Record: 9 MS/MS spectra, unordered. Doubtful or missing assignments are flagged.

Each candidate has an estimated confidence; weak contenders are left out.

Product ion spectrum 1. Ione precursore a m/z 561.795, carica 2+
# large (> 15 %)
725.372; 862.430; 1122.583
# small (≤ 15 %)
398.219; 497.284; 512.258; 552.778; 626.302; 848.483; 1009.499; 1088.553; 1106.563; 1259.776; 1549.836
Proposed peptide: IFHVNW(+3.99)FR
Reliability: 85%
Fragment ions: 512.258 y3, 626.302 y4, 725.372 y5, 862.430 y6, 1009.499 y7, 398.219 b3, 497.284 b4, 1122.583 p

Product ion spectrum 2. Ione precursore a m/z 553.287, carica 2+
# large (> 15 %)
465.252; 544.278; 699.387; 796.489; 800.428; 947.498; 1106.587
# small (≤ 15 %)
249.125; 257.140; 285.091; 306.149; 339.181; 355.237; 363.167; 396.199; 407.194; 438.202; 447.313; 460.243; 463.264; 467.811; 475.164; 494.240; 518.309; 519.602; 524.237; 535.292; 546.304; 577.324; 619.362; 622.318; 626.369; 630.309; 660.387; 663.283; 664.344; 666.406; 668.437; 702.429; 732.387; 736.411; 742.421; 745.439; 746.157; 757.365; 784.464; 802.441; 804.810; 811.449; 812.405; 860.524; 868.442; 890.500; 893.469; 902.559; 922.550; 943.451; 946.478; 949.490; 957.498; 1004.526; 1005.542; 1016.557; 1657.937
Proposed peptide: TGFTFK(+86.04)YR
Reliability: 90%
Fragment ions: 699.387 y4, 800.428 y5, 947.498 y6, 1004.526 y7, 306.149 b3, 407.194 b4, 535.292 y3-NH3, 465.252 y6-H2O 2+, 544.278 p-H2O 2+, 249.125 FT internal

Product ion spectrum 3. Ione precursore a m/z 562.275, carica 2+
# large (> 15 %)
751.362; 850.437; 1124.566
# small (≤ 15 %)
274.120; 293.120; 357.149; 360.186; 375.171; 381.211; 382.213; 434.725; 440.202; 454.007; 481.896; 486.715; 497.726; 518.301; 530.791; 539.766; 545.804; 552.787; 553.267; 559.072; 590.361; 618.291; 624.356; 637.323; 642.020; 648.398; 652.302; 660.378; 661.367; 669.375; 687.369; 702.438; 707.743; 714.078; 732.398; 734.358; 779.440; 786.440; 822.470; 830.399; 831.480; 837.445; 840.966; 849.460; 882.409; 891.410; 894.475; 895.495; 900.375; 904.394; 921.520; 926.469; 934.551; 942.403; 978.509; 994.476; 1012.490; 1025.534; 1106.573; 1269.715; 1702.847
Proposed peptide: SWVNEK(+86.04)M(+15.99)K
Reliability: 70%
Could also be: SWVNEKM(+15.99)K(+86.04) (prob. 20%)
The doubt is over which residue is modified.
Fragment ions, taking the likeliest candidate: 637.323 y4, 751.362 y5, 850.437 y6, 274.120 b2, 830.399 b6, 687.369 y5-CH4SO, 786.440 y6-CH4SO, 553.267 p-H2O 2+

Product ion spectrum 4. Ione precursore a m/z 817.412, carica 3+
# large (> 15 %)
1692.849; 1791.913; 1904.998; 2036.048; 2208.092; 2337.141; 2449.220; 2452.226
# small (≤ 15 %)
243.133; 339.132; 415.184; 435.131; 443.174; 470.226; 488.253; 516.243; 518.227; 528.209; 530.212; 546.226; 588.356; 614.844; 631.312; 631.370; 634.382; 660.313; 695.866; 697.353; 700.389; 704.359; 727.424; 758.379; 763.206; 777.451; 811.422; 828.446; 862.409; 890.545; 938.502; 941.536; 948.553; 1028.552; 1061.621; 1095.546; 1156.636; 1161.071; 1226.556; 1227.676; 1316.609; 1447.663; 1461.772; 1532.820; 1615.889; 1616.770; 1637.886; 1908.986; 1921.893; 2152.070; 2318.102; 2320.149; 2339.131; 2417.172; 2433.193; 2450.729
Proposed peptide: IEGDMIVC(+57.02)AAYAHELPK(+86.04)YGVK
Reliability: 80%
Fragment ions: 777.451 y6, 890.545 y7, 1156.636 y9, 1227.676 y10, 695.866 y11 2+, 1461.772 y12, 1532.820 y13, 1692.849 y14, 1791.913 y15, 1904.998 y16, 2036.048 y17, 2208.092 y19, 2337.141 y20, 243.133 b2, 415.184 b4, 546.226 b5, 758.379 b7, 1095.546 y19-H2O 2+, 528.209 b5-H2O, 518.227 a5

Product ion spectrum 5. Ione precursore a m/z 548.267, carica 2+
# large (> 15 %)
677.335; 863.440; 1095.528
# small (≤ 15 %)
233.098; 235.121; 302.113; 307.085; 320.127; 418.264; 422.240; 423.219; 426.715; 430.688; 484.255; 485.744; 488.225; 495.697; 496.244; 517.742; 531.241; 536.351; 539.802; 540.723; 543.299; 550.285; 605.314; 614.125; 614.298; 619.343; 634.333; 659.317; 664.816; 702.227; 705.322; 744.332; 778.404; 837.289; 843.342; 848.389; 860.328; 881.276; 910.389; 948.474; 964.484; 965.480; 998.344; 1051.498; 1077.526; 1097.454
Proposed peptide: MTSVQC(+57.02)K(+86.04)R
Reliability: 90%
Fragment ions: 677.335 y4, 863.440 y6, 964.484 y7, 233.098 b2, 320.127 b3, 423.219 y6-H2O 2+, 302.113 b3-H2O, 1095.528 p, 965.480 y7 isotope

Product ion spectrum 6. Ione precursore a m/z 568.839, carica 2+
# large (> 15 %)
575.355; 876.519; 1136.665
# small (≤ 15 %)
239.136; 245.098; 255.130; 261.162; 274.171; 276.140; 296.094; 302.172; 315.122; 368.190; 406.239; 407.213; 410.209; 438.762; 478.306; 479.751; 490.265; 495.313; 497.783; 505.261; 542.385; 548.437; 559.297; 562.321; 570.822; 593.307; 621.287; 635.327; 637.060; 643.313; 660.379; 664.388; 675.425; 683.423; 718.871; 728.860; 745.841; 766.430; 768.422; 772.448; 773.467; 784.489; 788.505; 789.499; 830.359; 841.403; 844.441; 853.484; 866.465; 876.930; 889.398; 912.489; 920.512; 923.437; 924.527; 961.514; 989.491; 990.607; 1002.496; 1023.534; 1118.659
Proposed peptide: FLSK(+86.04)PIFAK
Reliability: 90%
Fragment ions: 478.306 y4, 575.355 y5, 789.499 y6, 876.519 y7, 438.762 y7 2+, 495.313 y8 2+, 261.162 b2, 562.321 b4, 772.448 b6, 1136.665 p

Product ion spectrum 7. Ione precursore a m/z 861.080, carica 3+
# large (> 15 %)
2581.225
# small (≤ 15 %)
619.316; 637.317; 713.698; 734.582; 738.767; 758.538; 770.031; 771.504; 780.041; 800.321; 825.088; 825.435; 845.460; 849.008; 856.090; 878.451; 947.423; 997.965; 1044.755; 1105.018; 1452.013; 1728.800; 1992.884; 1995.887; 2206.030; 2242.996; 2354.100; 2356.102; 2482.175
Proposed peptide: VQFK(+86.04)TYPGVMHSSC(+57.02)PQEMAAVK
Reliability: 20%
Could also be: VQFKTYPGVMHSSC(+57.02)PQEMAAVK(+86.04) (prob. 15%)
The doubt is over which residue is modified.
Fragment ions, taking the likeliest candidate: 1728.800 y16, 1992.884 y18, 2354.100 y20, 2482.175 y21, 619.316 b10 2+, 2581.225 p

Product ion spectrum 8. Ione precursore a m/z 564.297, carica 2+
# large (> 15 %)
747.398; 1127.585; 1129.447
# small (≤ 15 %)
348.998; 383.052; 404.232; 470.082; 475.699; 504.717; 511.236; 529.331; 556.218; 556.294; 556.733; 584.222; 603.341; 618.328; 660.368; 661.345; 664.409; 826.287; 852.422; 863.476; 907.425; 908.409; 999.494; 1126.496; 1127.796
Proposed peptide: KFYAK(+72.02)ENR
Reliability: 40%
Fragment ions: 618.328 y4, 852.422 y6, 999.494 y7, 1127.585 p

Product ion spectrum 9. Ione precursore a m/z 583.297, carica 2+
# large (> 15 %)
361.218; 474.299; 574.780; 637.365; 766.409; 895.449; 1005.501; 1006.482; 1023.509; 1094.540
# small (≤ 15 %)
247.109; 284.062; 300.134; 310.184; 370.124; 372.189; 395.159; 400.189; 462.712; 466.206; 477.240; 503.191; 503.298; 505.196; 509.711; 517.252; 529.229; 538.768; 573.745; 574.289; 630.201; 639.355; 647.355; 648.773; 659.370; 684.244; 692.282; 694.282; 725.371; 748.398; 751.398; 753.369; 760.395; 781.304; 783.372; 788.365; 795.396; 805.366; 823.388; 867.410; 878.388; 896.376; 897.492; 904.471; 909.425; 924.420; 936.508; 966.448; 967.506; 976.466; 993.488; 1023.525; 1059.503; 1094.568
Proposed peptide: AAQEEYIK(+58.01)R
Reliability: 75%
Fragment ions: 361.218 y2, 474.299 y3, 637.365 y4, 766.409 y5, 895.449 y6, 1023.509 y7, 1094.540 y8, 400.189 b4, 529.229 b5, 692.282 b6, 805.366 b7, 748.398 y5-H2O, 1005.501 y7-H2O, 1006.482 y7-NH3, 538.768 y8-H2O 2+, 372.189 a4, 574.289 p-H2O 2+, 574.780 p-NH3 2+

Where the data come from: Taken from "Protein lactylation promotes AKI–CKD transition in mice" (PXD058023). Species of origin: Mus musculus. Enzymatic digestion was performed using trypsin. Acquired on timsTOF Pro. Fragments with a clear isotope pattern were recalculated as singly charged ions.